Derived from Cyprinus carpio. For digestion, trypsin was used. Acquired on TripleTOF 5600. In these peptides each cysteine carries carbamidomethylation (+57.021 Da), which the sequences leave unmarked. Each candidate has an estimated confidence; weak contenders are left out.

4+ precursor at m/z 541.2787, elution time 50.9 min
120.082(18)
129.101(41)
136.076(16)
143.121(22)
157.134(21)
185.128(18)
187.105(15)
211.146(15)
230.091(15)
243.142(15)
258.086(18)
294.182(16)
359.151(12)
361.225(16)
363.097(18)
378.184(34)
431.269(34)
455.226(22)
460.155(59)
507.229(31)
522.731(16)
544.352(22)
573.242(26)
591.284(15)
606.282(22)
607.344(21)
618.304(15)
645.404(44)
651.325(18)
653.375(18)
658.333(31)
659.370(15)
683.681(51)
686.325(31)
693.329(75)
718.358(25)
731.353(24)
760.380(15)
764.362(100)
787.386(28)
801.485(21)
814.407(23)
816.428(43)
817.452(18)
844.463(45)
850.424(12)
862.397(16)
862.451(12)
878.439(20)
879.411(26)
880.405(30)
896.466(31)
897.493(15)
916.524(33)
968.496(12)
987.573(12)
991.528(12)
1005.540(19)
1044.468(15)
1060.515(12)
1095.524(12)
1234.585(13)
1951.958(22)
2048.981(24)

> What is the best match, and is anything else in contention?
IPCSDLLKDDLKASVECAK, probability 99%

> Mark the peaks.
764.362 → y(7)
693.329 → y(6)
460.155 → internal PCSD
683.681 → y(18)+++
378.184 → y(3)
507.229 → y(4)
686.325 → b(6)
896.466 → y(16)++
573.242 → b(5)
2048.981 → y(18)
606.282 → y(5)
1951.958 → y(17)
1005.540 → y(9)
363.097 → internal CSD
651.325 → y(17)+++
211.146 → b(2)
618.304 → y(11)++